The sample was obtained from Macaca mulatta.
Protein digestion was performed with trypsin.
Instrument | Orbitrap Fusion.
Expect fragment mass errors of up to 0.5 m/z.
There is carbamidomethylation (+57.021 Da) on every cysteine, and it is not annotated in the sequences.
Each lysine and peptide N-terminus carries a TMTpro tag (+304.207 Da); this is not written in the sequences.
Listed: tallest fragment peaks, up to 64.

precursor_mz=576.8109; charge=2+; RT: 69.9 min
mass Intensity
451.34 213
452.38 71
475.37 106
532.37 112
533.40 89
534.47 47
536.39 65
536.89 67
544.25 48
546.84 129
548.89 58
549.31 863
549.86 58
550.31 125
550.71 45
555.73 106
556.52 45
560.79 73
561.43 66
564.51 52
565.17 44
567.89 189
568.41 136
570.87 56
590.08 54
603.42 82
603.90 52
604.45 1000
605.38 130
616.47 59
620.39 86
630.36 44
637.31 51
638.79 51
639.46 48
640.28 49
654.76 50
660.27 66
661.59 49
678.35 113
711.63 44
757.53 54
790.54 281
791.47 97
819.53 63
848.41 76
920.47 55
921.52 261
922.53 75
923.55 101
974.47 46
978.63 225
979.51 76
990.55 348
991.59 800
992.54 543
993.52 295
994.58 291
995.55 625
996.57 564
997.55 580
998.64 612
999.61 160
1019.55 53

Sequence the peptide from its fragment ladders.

The uncharged mass of the precursor at m/z 576.8109 (2+) is 1151.607 Da.

Start at 19.018 (water plus a proton) and follow the y series from the C-terminus:
y? 549.31: +530.29 = a stretch that the mass alone does not identify
y? 678.35: +129.04 = E
y? 791.47: +113.12 = L/I
Delta (MH+ - last y): 361.14 = G with the terminal +304.21

b ladder, read from the N-terminal end, beginning with a proton (1.007):
b2 475.37: +474.36 = perhaps A + V, or G + L/I, after taking off the terminal +304.21 (order unknown)
b3 604.45: +129.08 = E
b4 790.54: +186.09 = W
b5 921.52: +130.98 = M
b6 978.63: +57.11 = G
What is left from the last b ion to MH+ less water: 155.97 = R

The peptide comes out as GLEWMGR, calculated mass 1151.608 Da. The mass differences alone cannot distinguish L from I.

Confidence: high, 99%
Interpreted peaks:
475.37,b2
549.31,y4
567.89,prec-H2O^2+
604.45,b3
605.38,b3 iso1
660.27,y5-H2O
678.35,y5
790.54,b4
791.47,y6
921.52,b5
922.53,b5 iso1
978.63,b6
979.51,b6 iso1